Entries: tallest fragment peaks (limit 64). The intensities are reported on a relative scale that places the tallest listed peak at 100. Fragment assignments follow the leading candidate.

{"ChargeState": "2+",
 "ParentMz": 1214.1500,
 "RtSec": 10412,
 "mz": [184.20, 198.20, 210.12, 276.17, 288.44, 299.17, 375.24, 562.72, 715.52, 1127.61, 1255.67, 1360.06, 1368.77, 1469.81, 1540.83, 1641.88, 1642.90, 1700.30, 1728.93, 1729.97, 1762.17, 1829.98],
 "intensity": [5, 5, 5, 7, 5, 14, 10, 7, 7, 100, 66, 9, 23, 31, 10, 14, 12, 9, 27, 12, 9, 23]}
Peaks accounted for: 276.17 y2 +TR; 375.24 y3 +V; 1127.61 y10; 1255.67 y11 +Q; 1368.77 y12 +I; 1469.81 y13 +T; 1540.83 y14 +A; 1641.88 y15 +T; 1728.93 y16 +S; 1829.98 y17 +T; 299.17 b3 +GLQ
Interpretation: GLQLGQTSTATIQPSQQAQIVTR via the M+1 peak (fair); else GLQLGQ[Deamidated]TSTATIQPSQQAQIVTR (speculative)
Source protein: TOX high mobility group box family member 4 (TOX4, O94842) | Residues: 399-421 | Observed mass: 2426.285 Da (M+1 peak)

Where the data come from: Organism(s): Homo sapiens. Proteolysis: trypsin. Acquired with HCD fragmentation.